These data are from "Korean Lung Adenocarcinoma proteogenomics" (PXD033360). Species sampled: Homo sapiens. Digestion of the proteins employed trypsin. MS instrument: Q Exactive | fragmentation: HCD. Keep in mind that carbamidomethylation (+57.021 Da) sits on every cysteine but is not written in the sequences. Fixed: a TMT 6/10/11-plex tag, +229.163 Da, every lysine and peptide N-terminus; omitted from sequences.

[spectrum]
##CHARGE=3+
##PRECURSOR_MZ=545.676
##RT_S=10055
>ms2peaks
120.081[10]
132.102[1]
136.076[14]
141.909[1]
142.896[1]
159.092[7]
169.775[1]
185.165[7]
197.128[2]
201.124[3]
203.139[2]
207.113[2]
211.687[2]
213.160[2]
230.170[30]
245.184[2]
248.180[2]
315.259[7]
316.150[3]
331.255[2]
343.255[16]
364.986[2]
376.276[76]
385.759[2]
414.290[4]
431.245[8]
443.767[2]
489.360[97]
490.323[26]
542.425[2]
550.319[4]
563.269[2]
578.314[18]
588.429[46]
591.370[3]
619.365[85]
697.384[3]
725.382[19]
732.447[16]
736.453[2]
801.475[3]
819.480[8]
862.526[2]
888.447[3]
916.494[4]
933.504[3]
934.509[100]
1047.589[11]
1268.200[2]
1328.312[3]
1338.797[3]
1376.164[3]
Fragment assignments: 376.276: y1 | 489.360: y2 | 245.184: y2++ | 588.429: y3 | 343.255: b1 | 490.323: b2 | 619.365: b3 | 732.447: b4 | 819.480: b5 | 934.509: b6 | 1047.589: b7 | 801.475: b5-H2O | 916.494: b6-H2O | 315.259: a1 | 591.370: a3 | 185.165: internal IV-CO | 201.124: internal IS | 213.160: internal IV | 316.150: internal ISD | 120.081: Imm-F | 230.170: whole tag
Suggested sequence: LFEISDIVIK - very strong, 99%
Backbone bonds with an ion: 9 of 9
Source protein: Phenylalanine--tRNA ligase beta subunit (FARSB, Q9NSD9)
Location: 474-483
Measured neutral mass: 1634.006 Da
Residues the ladder does not order: none